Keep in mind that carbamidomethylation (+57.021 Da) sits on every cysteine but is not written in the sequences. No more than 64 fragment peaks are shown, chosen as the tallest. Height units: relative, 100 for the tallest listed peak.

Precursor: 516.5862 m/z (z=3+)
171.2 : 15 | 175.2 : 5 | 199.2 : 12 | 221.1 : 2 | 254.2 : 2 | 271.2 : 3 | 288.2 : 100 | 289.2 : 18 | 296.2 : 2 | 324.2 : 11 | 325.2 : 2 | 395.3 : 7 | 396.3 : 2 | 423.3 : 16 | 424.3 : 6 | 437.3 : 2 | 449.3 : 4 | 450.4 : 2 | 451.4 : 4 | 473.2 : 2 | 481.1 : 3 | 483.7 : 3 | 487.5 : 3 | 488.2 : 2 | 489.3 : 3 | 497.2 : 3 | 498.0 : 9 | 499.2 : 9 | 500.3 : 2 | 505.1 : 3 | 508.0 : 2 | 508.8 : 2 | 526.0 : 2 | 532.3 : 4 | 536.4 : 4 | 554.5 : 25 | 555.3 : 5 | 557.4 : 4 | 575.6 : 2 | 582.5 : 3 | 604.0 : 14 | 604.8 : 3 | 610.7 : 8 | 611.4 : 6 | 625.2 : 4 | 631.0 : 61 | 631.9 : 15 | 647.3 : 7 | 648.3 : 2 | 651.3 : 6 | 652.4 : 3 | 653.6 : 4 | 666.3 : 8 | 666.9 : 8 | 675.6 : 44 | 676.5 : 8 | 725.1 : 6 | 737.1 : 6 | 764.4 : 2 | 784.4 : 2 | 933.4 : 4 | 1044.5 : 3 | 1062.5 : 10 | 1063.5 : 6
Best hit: VVEGHELHDEDIR - 99%
Mass error: -0.5 ppm; Intensity explained: 56%; Bond coverage: 10 of 12; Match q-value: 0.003; Protein: Isoleucine--tRNA ligase, cytoplasmic (IARS1, P41252); Order not shown by the fragments: H5-E6, E10-D11
Fragment annotation:
175.2: y1
288.2: y2
532.3: y4
647.3: y5
324.2: y5(2+)
784.4: y6
449.3: y7(2+)
582.5: y9(2+)
610.7: y10(2+)
675.6: y11(2+)
725.1: y12(2+)
199.2: b2
651.3: b6
764.4: b7
451.4: b8(2+)
631.0: b11(2+)
271.2: y2-NH3
666.3: y11-H2O(2+)
171.2: a2
648.3: y5 iso1
652.4: b6 iso1

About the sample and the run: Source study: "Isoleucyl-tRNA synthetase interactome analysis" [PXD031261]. Material from Homo sapiens was analysed. Recorded for this sample: strain: HEK293T; material: cells; extract: anti-Flag affinity purification eluate, in-gel tryptic digest. Proteolytic enzyme: trypsin. Instrument: Orbitrap Fusion Lumos, CID. Fragment tolerance: 0.5 m/z.